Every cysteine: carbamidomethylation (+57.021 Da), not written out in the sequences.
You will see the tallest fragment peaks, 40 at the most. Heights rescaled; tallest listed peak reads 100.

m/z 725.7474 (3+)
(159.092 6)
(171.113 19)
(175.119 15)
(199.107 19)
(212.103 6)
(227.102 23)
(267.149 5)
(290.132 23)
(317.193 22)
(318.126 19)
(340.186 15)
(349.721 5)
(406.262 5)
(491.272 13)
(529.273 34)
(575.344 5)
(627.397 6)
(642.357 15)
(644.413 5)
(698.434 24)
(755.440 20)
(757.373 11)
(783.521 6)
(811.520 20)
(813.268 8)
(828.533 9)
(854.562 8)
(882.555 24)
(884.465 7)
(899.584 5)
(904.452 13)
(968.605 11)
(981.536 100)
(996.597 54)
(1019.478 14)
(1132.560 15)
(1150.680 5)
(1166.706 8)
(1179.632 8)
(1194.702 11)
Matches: {"RPIIFALANPTPEILPDAAR": "very strong, 99%"}
Formula: C100H163N27O27; Monoisotopic mass: 2174.2212 Da; Cleavages seen: 11 of 19; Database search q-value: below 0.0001; Residues whose order the peaks leave open: R1-F5, P10-T11, P12-E13, P16-D17
Explained peaks:
(159.092 6) <?>
(171.113 19) <internal PT-CO>
(175.119 15) <y(1)>
(199.107 19) <internal PT>
(212.103 6) <internal NP>
(227.102 23) <internal PE>
(267.149 5) <?>
(290.132 23) <?>
(317.193 22) <y(3)>
(318.126 19) <?>
(340.186 15) <internal PEI>
(349.721 5) <b(6)^2>
(406.262 5) <b(7)^2>
(491.272 13) <y(9)^2>
(529.273 34) <y(5)>
(575.344 5) <?>
(627.397 6) <b(5)>
(642.357 15) <y(6)>
(644.413 5) <?>
(698.434 24) <b(6)>
(755.440 20) <y(7)>
(757.373 11) <?>
(783.521 6) <a(7)>
(811.520 20) <b(7)>
(813.268 8) <?>
(828.533 9) <?>
(854.562 8) <a(8)>
(882.555 24) <b(8)>
(884.465 7) <?>
(899.584 5) <?>
(904.452 13) <?>
(968.605 11) <a(9)>
(981.536 100) <y(9)>
(996.597 54) <b(9)>
(1019.478 14) <?>
(1132.560 15) <?>
(1150.680 5) <?>
(1166.706 8) <a(11)>
(1179.632 8) <y(11)>
(1194.702 11) <b(11)>

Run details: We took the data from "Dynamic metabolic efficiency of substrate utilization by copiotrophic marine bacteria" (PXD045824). The study's record names Alteromonas macleodii and Ruegeria pomeroyi DSS-3. Conditions of this sample: strain: DSS-3; material: cells; medium: glucose + acetate. The digest was prepared with trypsin. Spectrometer: Orbitrap Fusion.